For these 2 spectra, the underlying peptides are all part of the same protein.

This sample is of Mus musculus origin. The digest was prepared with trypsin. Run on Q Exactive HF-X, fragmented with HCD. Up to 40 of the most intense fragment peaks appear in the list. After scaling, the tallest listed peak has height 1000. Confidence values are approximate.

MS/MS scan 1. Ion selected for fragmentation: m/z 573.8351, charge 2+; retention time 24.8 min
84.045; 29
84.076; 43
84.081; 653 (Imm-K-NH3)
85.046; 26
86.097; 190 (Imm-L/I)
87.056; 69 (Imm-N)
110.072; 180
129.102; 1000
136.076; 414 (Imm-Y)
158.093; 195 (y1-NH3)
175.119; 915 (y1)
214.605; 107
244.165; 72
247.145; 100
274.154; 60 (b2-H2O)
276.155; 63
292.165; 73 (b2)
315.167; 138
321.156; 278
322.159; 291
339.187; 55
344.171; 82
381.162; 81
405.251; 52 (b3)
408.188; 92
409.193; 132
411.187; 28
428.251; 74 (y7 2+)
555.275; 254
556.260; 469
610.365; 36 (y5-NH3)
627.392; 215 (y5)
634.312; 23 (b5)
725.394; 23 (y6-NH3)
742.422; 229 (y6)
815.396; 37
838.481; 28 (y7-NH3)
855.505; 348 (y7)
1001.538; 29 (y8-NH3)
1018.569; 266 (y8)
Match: KYIDNPKLR
Reliability: almost certain
Next best: none

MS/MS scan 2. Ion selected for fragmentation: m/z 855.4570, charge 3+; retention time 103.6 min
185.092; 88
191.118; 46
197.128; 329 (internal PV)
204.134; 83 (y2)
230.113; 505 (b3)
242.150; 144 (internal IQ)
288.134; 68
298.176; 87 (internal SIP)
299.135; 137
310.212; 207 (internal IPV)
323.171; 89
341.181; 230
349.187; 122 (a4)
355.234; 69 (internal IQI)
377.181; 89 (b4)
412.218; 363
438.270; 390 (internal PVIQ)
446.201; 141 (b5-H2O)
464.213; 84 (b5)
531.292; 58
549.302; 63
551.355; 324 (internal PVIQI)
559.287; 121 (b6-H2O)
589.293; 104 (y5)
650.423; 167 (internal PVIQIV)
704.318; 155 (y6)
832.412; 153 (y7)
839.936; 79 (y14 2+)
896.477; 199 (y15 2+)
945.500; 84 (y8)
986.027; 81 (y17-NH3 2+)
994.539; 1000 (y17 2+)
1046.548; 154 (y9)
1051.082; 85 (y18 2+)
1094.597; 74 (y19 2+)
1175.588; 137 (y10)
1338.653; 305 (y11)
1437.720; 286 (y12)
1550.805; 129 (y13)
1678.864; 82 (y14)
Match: TGAFSIPVIQIVYETLKDQQEGK
Reliability: almost certain
Next best: none

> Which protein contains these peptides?
ATP-dependent RNA helicase DDX1 (Ddx1, Q91VR5).

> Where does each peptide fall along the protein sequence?
TGAFSIPVIQIVYETLKDQQEGK (53-75), KYIDNPKLR (311-319).

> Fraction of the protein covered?
The peptides include 32 of the 740 residues of the protein (4%).